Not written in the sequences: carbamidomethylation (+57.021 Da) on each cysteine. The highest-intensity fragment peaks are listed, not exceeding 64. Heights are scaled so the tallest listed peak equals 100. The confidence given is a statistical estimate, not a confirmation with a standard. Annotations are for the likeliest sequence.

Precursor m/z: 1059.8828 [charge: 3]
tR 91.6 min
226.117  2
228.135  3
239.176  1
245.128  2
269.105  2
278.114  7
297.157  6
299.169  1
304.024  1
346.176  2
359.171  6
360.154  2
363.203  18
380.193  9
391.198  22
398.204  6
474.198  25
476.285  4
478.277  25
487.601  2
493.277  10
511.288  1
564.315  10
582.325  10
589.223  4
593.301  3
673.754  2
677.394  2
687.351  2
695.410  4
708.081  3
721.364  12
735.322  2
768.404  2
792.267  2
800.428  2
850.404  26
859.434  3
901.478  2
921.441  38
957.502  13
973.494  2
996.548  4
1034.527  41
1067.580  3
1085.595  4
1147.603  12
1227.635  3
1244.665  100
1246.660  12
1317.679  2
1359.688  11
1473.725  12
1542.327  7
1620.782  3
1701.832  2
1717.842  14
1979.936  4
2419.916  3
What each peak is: 478.277 -> y4, 593.301 -> y5, 297.157 -> y5^2, 721.364 -> y6, 850.404 -> y7, 921.441 -> y8, 1034.527 -> y9, 1147.603 -> y10, 1244.665 -> y11, 1359.688 -> y12, 1473.725 -> y13, 1620.782 -> y14, 1717.842 -> y15, 859.434 -> y15^2, 1979.936 -> y17, 228.135 -> b3, 391.198 -> b4, 800.428 -> b9, 901.478 -> b10, 1085.595 -> b12, 1227.635 -> y11-NH3, 996.548 -> b11-H2O, 1067.580 -> b12-H2O, 363.203 -> a4, 226.117 -> PAG internal, 245.128 -> PF internal, 278.114 -> GGY internal, 359.171 -> PFN internal, 360.154 -> FDP internal, 398.204 -> PAGAT internal, 474.198 -> DPFN internal, 511.288 -> PAGATI internal
Sequence: IGGYIPAGATIAIFDPFNDPILAEQDGFVR
Conf.: 99%
Elemental formula: C148H221N35O43
Precursor error: +2.6 ppm
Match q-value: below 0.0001
Observed mass: 3176.627 Da
Order not fixed by the main ion series: I1-G3, I5-A9, I11-A12, F14-D15, G27-R30

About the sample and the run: Experimental condition: organism: Treponema phagedenis; material: cell pellet. For digestion, trypsin was used. Measured on Q Exactive.